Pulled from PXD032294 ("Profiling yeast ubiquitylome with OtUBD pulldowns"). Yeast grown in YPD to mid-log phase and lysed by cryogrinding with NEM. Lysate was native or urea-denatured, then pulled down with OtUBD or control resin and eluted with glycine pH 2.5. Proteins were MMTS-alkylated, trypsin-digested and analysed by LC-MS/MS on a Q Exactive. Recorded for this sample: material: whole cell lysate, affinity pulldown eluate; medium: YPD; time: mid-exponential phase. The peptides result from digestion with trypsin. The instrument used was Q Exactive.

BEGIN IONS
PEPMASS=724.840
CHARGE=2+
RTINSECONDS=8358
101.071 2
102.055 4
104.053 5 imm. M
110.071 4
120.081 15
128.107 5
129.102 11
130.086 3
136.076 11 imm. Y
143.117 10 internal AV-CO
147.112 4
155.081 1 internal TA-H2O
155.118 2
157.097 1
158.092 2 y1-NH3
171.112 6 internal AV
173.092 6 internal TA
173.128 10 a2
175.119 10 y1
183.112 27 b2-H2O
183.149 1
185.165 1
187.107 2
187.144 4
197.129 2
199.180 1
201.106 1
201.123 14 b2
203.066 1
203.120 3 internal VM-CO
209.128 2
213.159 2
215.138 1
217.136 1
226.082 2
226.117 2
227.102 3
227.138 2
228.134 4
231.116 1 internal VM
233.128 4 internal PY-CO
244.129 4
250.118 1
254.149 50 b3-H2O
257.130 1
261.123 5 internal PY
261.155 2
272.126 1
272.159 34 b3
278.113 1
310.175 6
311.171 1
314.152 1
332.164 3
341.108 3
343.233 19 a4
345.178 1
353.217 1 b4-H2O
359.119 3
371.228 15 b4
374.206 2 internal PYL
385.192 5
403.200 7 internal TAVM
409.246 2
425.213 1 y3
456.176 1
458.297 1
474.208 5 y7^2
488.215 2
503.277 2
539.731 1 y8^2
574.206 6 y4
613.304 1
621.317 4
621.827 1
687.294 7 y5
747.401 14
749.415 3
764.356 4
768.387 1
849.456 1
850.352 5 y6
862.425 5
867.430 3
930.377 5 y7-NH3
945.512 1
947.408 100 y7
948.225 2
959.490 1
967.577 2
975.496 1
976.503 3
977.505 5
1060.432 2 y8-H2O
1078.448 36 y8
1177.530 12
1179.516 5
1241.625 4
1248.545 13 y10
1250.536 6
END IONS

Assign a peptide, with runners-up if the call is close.
1. VTAVMPYLC[+45.9877]YSR 99%

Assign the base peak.
At m/z 947.408: y7, corresponding to the last 7 residues (PYLCYSR), charge 1+.

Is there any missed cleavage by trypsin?
Missed cleavages: none.